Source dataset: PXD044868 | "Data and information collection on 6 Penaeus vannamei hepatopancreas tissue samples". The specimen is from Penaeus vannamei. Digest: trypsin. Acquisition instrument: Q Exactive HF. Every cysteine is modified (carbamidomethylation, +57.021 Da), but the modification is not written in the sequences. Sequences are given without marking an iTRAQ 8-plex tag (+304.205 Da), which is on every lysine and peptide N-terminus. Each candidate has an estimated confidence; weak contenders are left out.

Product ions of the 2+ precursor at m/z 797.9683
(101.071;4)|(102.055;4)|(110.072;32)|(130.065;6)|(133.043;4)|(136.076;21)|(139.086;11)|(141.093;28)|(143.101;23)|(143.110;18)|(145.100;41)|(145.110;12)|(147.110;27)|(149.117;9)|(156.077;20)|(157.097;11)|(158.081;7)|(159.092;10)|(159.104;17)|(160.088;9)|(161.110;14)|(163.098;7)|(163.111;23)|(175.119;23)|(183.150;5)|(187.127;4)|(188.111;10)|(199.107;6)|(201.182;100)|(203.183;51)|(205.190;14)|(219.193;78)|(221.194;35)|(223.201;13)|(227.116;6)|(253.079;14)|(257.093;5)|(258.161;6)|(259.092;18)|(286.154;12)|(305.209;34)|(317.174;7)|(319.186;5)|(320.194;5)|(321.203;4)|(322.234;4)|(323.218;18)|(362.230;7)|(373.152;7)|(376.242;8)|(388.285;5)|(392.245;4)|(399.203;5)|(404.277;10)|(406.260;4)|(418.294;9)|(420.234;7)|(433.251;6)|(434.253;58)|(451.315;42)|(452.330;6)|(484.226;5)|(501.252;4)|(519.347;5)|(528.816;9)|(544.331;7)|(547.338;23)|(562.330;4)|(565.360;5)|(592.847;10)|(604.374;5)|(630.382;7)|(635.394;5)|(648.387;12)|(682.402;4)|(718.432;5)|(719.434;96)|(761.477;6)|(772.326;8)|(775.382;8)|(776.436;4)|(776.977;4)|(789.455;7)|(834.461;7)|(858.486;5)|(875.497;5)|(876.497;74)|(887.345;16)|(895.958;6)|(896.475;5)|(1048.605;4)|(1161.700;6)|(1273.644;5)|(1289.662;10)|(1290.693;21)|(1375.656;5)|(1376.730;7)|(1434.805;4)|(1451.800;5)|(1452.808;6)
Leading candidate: ELTLDPGNK
P(correct): 99%
Monoisotopic mass: 1593.9187 Da | Precursor error: +2.1 ppm | Cleavages seen: 7 of 8 | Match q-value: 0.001 | Observed mass: 1593.922 Da
Fragment ions:
719.434 → y4
876.497 → b5
434.253 → b1
451.315 → y1
547.338 → b2
648.387 → b3
630.382 → b3-H2O
834.461 → y5
789.455 → parent-NH3²⁺
761.477 → b4
519.347 → a2
565.360 → y2
858.486 → b5-H2O
604.374 → y3-H2O
102.055 → imm(E)
406.260 → a1
1048.605 → y7